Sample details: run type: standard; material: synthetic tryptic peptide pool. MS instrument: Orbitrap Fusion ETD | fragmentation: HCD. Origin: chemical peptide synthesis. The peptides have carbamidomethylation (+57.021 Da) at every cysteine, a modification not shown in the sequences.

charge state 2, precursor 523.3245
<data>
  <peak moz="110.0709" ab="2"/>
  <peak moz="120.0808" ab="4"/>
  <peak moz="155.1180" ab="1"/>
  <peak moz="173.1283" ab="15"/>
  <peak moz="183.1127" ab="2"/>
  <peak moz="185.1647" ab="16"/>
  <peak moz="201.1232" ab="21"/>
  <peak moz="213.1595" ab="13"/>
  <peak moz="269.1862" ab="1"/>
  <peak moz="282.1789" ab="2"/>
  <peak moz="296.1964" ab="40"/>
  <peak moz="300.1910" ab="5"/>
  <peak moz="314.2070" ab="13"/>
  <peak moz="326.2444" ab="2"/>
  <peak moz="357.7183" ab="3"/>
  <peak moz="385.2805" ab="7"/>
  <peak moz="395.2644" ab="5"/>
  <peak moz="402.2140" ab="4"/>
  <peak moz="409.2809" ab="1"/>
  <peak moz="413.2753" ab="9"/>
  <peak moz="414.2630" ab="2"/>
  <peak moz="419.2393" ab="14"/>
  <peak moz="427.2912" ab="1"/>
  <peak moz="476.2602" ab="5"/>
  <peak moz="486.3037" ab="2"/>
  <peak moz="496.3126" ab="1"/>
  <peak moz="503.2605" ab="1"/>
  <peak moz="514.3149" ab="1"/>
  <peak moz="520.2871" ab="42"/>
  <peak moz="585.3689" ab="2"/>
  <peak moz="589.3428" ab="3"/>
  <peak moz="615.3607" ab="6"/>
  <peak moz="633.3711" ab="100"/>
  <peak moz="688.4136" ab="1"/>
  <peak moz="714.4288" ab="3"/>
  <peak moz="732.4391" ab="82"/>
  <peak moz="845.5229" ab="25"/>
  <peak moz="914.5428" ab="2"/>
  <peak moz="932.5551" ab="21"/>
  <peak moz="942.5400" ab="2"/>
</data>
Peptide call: LSIVLTPRF, 0.99
Modifications: none | Formula: C50H84N12O12 | Calculated mass: 1044.6332 Da | Precursor error: +1.2 ppm | Bonds covered: 6 of 8 | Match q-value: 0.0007 | Neutral mass: 1044.634 Da
Peak annotations: [(419.2393, "y3"), (520.2871, "y4"), (633.3711, "y5"), (732.4391, "y6"), (845.5229, "y7"), (932.5551, "y8"), (201.1232, "b2"), (314.2070, "b3"), (413.2753, "b4"), (402.2140, "y3-NH3"), (503.2605, "y4-NH3"), (615.3607, "y5-H2O"), (714.4288, "y6-H2O"), (357.7183, "y6-H2O++"), (414.2630, "y7-H2O++"), (914.5428, "y8-H2O"), (183.1127, "b2-H2O"), (296.1964, "b3-H2O"), (395.2644, "b4-H2O"), (173.1283, "a2"), (385.2805, "a4"), (514.3149, "precursor-H2O++"), (185.1647, "internal IV-CO"), (213.1595, "internal IV"), (282.1789, "internal SIV-H2O"), (300.1910, "internal SIV"), (326.2444, "internal IVL"), (427.2912, "internal IVLT"), (120.0808, "immonium F")]